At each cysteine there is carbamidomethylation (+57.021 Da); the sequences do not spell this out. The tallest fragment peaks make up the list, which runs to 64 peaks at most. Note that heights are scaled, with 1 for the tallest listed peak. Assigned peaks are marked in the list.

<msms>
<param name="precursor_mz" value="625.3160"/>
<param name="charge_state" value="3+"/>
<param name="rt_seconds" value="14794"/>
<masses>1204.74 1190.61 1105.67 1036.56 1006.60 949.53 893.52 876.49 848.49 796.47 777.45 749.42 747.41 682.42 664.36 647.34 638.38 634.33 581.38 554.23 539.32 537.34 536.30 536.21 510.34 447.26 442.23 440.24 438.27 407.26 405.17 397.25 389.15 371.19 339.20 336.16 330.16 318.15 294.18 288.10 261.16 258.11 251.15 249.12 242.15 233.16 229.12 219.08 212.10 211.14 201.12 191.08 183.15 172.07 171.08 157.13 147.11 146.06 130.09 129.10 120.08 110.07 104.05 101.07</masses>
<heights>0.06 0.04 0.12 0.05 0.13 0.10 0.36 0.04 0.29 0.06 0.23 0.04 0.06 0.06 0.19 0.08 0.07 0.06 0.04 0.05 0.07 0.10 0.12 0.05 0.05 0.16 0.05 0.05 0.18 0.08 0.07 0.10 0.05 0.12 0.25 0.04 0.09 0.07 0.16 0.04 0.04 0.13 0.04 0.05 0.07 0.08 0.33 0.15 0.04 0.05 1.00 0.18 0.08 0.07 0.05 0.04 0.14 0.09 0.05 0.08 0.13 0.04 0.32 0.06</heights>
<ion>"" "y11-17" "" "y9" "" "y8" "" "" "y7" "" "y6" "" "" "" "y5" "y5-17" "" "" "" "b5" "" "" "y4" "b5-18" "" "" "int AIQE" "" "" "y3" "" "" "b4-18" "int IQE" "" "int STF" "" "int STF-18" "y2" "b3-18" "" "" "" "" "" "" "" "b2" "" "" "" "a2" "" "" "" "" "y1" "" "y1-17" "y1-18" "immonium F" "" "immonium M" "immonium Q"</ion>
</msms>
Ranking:
  MSSTFIGNSTAIQELFK: likely
  M[Oxidation]ASTFIGNSTAIQELFK: long shot
Neutral mass: 1872.926 Da

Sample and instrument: Derived from Homo sapiens. The peptides result from digestion with trypsin. Fragmentation type: HCD.